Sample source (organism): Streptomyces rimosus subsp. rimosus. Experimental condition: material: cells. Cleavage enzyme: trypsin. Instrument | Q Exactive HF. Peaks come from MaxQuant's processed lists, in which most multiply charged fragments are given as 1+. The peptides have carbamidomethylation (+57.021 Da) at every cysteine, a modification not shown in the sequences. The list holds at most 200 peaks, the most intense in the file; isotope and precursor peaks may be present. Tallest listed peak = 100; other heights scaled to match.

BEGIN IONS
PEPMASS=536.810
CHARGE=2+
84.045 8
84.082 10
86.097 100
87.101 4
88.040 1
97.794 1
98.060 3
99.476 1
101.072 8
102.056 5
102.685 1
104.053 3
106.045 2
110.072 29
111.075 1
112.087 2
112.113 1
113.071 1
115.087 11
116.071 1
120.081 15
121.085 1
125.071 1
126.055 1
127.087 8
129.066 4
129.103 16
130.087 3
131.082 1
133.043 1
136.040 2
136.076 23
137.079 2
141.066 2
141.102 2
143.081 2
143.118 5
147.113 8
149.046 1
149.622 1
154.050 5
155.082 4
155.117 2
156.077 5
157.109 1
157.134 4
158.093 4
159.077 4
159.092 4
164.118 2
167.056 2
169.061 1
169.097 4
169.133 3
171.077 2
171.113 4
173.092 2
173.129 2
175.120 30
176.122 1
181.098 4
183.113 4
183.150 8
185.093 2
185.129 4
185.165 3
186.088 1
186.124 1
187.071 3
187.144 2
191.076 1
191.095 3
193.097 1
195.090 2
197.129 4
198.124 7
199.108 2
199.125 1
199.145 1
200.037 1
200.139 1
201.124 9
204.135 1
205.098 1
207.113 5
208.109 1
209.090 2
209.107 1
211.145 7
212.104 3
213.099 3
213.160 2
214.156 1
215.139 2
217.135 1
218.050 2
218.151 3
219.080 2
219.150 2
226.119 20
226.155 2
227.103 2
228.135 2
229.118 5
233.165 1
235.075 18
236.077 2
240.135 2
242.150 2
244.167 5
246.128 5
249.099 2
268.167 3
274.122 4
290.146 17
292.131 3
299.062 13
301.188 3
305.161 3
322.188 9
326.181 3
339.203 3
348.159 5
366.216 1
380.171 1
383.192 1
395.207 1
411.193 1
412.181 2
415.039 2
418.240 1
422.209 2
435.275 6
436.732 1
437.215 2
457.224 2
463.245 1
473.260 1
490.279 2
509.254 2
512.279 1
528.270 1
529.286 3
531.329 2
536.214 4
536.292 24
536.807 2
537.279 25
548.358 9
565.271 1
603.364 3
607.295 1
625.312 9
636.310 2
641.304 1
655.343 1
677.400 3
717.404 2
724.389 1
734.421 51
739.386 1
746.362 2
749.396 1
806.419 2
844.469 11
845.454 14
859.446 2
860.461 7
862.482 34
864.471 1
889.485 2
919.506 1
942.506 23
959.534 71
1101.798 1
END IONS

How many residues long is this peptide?
Residues: 9.

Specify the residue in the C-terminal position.
R, arginine.

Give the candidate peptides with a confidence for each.
1. IPQGEILFR 0.99

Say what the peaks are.
L/I immonium 86.097
y8 959.534
y6 734.421
y7 862.482
y1 175.120
y8-NH3 942.506
internal PQ 226.119
F immonium 120.081
y7-NH3 845.454
y7-H2O 844.469
y4 548.358
y2 322.188
a2 183.150
Q immonium 101.072
E-H2O immonium 84.045
internal PQ-CO 198.124
b2 211.145
y3 435.275
E immonium 102.056
L/I immonium 13C 87.101
y1-NH3 158.093
internal GE-CO 159.077
y5 677.400
internal GE 187.071
y2-NH3 305.161
b3 339.203
R-NH3 immonium 112.087
y4-NH3 531.329
internal PQGE 412.181
y1 13C 176.122
internal QG 186.088
internal GE-H2O 169.061
y1-H2O 157.109
internal PQ-CO 13C 199.125
F immonium 13C 121.085

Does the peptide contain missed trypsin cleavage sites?
Zero.